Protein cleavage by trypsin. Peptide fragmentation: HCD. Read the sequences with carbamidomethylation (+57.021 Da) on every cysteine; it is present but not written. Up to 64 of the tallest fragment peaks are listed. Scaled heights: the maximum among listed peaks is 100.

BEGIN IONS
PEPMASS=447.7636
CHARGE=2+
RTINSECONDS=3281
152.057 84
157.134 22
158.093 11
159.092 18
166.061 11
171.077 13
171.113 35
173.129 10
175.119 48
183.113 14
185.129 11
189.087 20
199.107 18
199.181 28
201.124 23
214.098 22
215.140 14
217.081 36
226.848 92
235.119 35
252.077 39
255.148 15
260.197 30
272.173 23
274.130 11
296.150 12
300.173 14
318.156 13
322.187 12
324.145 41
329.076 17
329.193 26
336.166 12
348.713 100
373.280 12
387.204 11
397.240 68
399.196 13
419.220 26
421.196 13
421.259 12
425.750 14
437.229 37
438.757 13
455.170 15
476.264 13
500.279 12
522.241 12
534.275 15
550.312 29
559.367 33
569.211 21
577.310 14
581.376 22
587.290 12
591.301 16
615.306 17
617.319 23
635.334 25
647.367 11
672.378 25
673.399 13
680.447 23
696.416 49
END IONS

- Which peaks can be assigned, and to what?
  y2 +IK	260.197
y3 +L	373.280
y4 +W	559.367
y5 +H	696.416
y5²⁺	348.713
y6²⁺ +P	397.240
b2 +TP	199.107
b3 +H	336.166
b4 +W	522.241
b5 +L	635.334
b3-H2O	318.156
b5-H2O	617.319
a2	171.113
precursor-H2O²⁺	438.757
int. PHW	421.196
int. HWL	437.229
int. HWLI	550.312
int. PHWLI	647.367
imm. W	159.092

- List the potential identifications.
  - TPHWLIK [very strong, 99%]

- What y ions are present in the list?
  y2, y3, y4, y5 and y6.

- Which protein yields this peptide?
  Bifunctional protein PutA (putA, P09546), residues 28 to 34.